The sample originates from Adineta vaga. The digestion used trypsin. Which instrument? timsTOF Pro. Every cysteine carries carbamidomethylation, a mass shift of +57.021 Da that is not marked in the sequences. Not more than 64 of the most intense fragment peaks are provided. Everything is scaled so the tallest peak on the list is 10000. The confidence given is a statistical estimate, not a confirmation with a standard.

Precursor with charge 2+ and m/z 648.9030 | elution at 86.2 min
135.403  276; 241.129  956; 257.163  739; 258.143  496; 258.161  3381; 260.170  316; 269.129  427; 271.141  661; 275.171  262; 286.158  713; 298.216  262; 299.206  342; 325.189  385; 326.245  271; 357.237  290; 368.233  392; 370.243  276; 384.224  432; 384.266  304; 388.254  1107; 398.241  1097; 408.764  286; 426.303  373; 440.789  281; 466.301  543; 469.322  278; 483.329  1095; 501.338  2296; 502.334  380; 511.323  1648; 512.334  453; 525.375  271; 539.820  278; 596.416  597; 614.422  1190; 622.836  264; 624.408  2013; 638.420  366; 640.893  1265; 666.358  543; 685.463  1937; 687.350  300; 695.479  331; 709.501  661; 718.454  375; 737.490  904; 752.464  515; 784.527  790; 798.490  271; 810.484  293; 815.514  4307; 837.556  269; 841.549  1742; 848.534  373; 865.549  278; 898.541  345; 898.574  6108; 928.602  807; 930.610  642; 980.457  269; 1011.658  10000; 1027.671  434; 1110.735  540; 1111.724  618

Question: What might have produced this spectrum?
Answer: WVLGGVALLLQK 0.99

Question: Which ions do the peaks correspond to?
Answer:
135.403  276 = ?; 241.129  956 = ?; 257.163  739 = y2-H2O; 258.143  496 = y2-NH3; 258.161  3381 = a2; 260.170  316 = ?; 269.129  427 = ?; 271.141  661 = ?; 275.171  262 = y2; 286.158  713 = b2; 298.216  262 = ?; 299.206  342 = ?; 325.189  385 = ?; 326.245  271 = ?; 357.237  290 = ?; 368.233  392 = ?; 370.243  276 = y3-H2O; 384.224  432 = ?; 384.266  304 = ?; 388.254  1107 = y3; 398.241  1097 = ?; 408.764  286 = ?; 426.303  373 = ?; 440.789  281 = ?; 466.301  543 = ?; 469.322  278 = ?; 483.329  1095 = y4-H2O; 501.338  2296 = y4; 502.334  380 = ?; 511.323  1648 = ?; 512.334  453 = ?; 525.375  271 = ?; 539.820  278 = ?; 596.416  597 = ?; 614.422  1190 = y5; 622.836  264 = ?; 624.408  2013 = ?; 638.420  366 = ?; 640.893  1265 = ?; 666.358  543 = ?; 685.463  1937 = y6; 687.350  300 = ?; 695.479  331 = ?; 709.501  661 = ?; 718.454  375 = ?; 737.490  904 = ?; 752.464  515 = ?; 784.527  790 = y7; 798.490  271 = ?; 810.484  293 = ?; 815.514  4307 = ?; 837.556  269 = ?; 841.549  1742 = y8; 848.534  373 = ?; 865.549  278 = ?; 898.541  345 = ?; 898.574  6108 = y9; 928.602  807 = ?; 930.610  642 = ?; 980.457  269 = ?; 1011.658  10000 = y10; 1027.671  434 = ?; 1110.735  540 = y11; 1111.724  618 = ?

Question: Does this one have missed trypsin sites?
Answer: Zero.

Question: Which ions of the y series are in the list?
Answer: y2, y3, y4, y5, y6, y7, y8, y9, y10 and y11.